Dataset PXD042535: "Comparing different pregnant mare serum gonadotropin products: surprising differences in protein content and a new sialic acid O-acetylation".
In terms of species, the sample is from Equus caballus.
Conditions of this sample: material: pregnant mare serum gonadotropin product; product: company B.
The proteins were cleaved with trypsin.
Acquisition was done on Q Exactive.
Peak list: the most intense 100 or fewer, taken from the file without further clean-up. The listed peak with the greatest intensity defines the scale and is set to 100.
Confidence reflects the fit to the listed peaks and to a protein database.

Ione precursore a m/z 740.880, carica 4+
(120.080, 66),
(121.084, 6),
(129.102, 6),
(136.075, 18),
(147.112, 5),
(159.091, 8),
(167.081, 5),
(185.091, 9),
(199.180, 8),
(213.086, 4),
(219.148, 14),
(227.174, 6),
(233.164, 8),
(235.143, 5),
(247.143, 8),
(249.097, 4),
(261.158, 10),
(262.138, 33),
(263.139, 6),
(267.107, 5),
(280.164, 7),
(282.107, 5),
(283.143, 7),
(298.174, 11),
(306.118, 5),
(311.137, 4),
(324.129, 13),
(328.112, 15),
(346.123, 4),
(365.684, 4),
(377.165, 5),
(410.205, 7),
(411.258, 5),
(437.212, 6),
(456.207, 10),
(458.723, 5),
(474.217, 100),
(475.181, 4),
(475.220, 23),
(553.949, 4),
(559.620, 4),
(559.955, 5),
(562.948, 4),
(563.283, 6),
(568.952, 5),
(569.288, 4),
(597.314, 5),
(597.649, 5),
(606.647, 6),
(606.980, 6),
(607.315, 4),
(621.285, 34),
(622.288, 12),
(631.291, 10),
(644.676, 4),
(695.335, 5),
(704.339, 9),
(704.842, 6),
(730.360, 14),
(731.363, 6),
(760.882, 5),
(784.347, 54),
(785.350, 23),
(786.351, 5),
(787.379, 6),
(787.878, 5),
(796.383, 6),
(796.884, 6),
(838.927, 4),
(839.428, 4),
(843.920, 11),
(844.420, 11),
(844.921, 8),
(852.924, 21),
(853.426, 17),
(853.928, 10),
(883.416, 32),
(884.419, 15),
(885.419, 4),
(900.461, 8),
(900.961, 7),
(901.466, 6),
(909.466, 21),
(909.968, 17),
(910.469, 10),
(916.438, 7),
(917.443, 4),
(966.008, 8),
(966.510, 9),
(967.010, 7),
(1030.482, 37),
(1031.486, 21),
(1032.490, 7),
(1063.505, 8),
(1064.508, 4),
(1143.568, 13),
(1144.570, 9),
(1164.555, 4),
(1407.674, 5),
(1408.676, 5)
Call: EH[+57.0215]IGHVWFTKDPSIILFVYFPDDK
Conf.: doubtful, 35%
Lower-ranked matches: [+57.0215]-EHIGHVWFTKDPSIILFVYFPDDK (doubtful, 30%)
Precursor neutral mass: 2959.491 Da
Fragment matches, assuming the first:
mz,ion
120.080,F immonium
121.084,F immonium+i
129.102,y1-H2O
136.075,Y immonium
147.112,y1
159.091,W immonium
167.081,internal PS-H2O
185.091,internal PS
199.180,internal II-CO
213.086,internal DP
219.148,internal FV-CO
227.174,internal II
233.164,internal LF-CO
235.143,internal VY-CO
247.143,internal FV
261.158,internal LF
262.138,y2
263.139,internal VY
280.164,internal PSI-H2O
283.143,internal YF-CO
298.174,internal PSI
306.118,b2-H2O
311.137,internal YF
324.129,b2
328.112,internal PDD
365.684,b6²⁺
377.165,y3
410.205,internal FVY
411.258,internal PSII
437.212,b3
456.207,y4-H2O
458.723,b7²⁺
474.217,y4
475.181,internal FPDD
475.220,y4+i
563.283,y9-H2O²⁺
568.952,b14³⁺
569.288,b14³⁺+i
606.647,b15³⁺
606.980,b15³⁺+i
607.315,b15³⁺+2i
621.285,y5
622.288,y5+i
631.291,b5
695.335,b11-H2O²⁺
704.339,b11²⁺
704.842,b11²⁺+i
730.360,b6
731.363,b6+i
784.347,y6
785.350,y6+i
786.351,y6+2i
787.379,b13-H2O²⁺
787.878,b13-H2O²⁺+i
796.383,b13²⁺
796.884,b13²⁺+i
843.920,b14-H2O²⁺
844.420,b14-H2O²⁺+i
844.921,b14-H2O²⁺+2i
852.924,b14²⁺
853.426,b14²⁺+i
853.928,b14²⁺+2i
883.416,y7
884.419,y7+i
885.419,y7+2i
900.461,b22³⁺
909.466,b15²⁺
909.968,b15²⁺+i
910.469,b15²⁺+2i
916.438,b7
917.443,b7+i
966.008,b16²⁺
966.510,b16²⁺+i
967.010,b16²⁺+2i
1030.482,y8
1031.486,y8+i
1032.490,y8+2i
1063.505,b8
1064.508,b8+i
1143.568,y9
1144.570,y9+i
1164.555,b9
1407.674,b11
1408.676,b11+i